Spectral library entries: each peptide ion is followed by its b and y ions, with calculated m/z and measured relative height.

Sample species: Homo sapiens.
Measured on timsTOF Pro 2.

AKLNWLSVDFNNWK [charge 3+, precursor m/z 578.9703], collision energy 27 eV
354.6768 24 y5^2
447.2350 64 y3
613.3456 20 b5
708.3464 22 y5
813.4617 100 b7
823.3734 78 y6
922.4418 62 y7
1009.4738 24 y8

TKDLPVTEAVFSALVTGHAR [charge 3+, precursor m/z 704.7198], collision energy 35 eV
246.1561 31 y2
327.6947 39 b6^2
345.1768 55 b3
377.2219 51 y7^2
378.2185 35 b7^2
383.2150 16 y3
412.7405 6 y8^2
440.2365 100 y4
442.7398 32 b8^2
456.2565 13 y9^2
458.2609 78 b4
478.2584 36 b9^2
527.7926 45 b10^2
529.7907 14 y10^2
541.2841 77 y5
579.3250 14 y11^2
640.3525 65 y6
654.3821 6 b6
729.8886 6 y14^2
753.4366 23 y7
755.4298 28 b7
786.4376 6 b15^2
824.4737 14 y8
827.9492 21 y16^2
884.4724 19 b8
884.4912 6 y17^2
911.5057 53 y9
955.5095 35 b9
969.5202 6 b19^2
1054.5779 15 b10
1058.5741 60 y10
1157.6426 56 y11
1201.6464 14 b11
1228.6797 12 y12
1288.6783 7 b12
1359.7155 16 b13
1458.7699 13 y14

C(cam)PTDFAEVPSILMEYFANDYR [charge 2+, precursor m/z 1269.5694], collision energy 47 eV
338.1823 41 y2
621.2337 100 b5
692.2708 49 b6
785.3577 14 y6
821.3134 29 b7
920.3818 43 b8
948.4210 59 y7
1217.5507 17 b11
1618.7570 29 y13

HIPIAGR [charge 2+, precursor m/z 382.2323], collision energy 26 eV
251.1503 5 b2
303.1775 12 y3
416.2616 21 y4
513.3143 100 y5
626.3984 22 y6

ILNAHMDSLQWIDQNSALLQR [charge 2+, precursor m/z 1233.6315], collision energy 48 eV
529.3456 75 y4
549.3143 47 b5
600.3828 22 y5
680.3549 22 b6
1044.5432 20 y9
1123.5564 24 b10
1537.7468 100 b13

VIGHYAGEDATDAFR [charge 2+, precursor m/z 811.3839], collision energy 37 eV
393.2245 79 y3
407.2401 21 b4
508.2514 19 y4
570.3035 98 b5
609.2991 42 y5
641.3406 100 b6
680.3362 96 y6
795.3632 49 y7
827.4046 77 b8
942.4316 62 b9
981.4272 45 y9
1052.4644 74 y10
1215.5277 19 y11
1229.5433 19 b12
1300.5804 98 b13
1352.5865 19 y12
1409.6080 66 y13
1447.6488 75 b14

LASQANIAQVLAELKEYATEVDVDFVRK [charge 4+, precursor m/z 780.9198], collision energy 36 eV
332.6925 25 y5^2
382.2267 34 y6^2
400.2191 39 b4
439.7402 56 y7^2
471.2562 52 b5
489.2744 27 y8^2
549.3508 35 y4
553.7957 55 y9^2
585.2991 35 b6
604.3195 11 y10^2
664.3777 20 y5
698.3832 23 b7
721.3698 20 y12^2
763.4461 82 y6
769.4203 35 b8
878.4730 80 y7
897.4789 21 b9
906.4805 39 y15^2
922.0016 64 b17^2
977.5414 23 y8
996.5472 9 b10
1006.5204 100 y17^2
1008.0440 46 b19^2
1063.0624 65 y18^2
1106.5841 10 y9
1112.5967 24 y19^2
1122.0995 37 b21^2
1176.6260 40 y20^2
1207.6317 27 y10
1212.1445 42 y21^2
1268.6865 9 y22^2
1278.6688 10 y11
1325.7080 46 y23^2
1361.2266 50 y24^2
1409.7291 66 b26^2
1698.8698 9 y14

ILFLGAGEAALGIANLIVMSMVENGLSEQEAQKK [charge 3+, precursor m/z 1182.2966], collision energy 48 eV
374.2438 39 b3
544.3494 61 b5
559.2960 64 y10^2
615.3865 14 b6
795.8932 42 y14^2
801.4505 55 b8
872.4876 38 b9
943.5247 64 b10
1113.6302 14 b12
1117.5848 14 y10
1124.5692 57 y20^2
1160.0878 57 y21^2
1216.6298 30 y22^2
1231.6277 31 y11
1245.1405 68 y23^2
1337.2012 28 y25^2
1372.7197 34 y26^2
1465.7517 100 y28^2
1529.7810 28 y30^2

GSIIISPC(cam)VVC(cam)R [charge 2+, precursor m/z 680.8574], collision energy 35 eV
258.1448 56 b3
335.1496 11 y2
371.2289 61 b4
533.2864 10 y4
571.3450 34 b6
693.3171 55 y5
790.3698 79 y6
877.4019 98 y7
927.4968 45 b9
990.4860 100 y8
1103.5699 49 y9

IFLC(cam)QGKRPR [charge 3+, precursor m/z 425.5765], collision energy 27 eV
261.1598 46 b2
272.1717 41 y2
371.2275 31 y6^2
428.2728 19 y3
451.2429 80 y7^2
507.7849 100 y8^2
581.3191 72 y9^2
613.3893 28 y5
741.4478 7 y6

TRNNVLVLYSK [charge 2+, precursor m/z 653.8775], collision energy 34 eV
397.2082 38 y3
486.2419 28 b4
510.2922 48 y4
585.3104 32 b5
609.3607 12 y5
698.3944 56 b6
797.4628 100 b7
910.5469 62 b8